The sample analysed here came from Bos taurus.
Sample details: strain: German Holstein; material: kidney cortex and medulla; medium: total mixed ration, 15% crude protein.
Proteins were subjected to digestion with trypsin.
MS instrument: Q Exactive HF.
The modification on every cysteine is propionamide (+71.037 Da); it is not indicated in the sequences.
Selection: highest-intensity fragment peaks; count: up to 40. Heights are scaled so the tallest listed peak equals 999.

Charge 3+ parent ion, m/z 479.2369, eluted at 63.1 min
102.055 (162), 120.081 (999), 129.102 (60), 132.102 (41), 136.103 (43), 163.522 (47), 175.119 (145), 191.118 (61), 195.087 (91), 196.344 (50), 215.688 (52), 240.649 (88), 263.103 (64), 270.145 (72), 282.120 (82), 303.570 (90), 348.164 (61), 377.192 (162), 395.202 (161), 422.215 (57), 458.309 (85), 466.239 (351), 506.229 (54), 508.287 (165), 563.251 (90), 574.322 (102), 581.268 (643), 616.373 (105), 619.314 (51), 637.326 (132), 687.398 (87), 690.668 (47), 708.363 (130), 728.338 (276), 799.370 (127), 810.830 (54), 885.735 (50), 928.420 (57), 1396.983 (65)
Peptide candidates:
1. GHSLIEAFDTW(kyn)R: 0.90
Molecular formula: C64H94N18O20; Precursor error: -0.2 ppm; Explained intensity: 75%; Protein match: Dihydropyrimidinase (DPYS, E1BFN6); Location: 144-155; Species: Bos taurus; Precursor neutral mass: 1434.689 Da; Stretches of unproven order: G1-H2, T10-W11
Assignments: 102.055 (Imm-E); 120.081 (Imm-F); 175.119 (y1); 195.087 (b2); 263.103 (internal FD); 282.120 (b3); 348.164 (y2-NH3); 377.192 (b4-H2O); 395.202 (b4); 466.239 (y3); 508.287 (b5); 563.251 (y4-H2O); 581.268 (y4); 619.314 (b6-H2O); 637.326 (b6); 708.363 (b7); 728.338 (y5); 799.370 (y6); 928.420 (y7)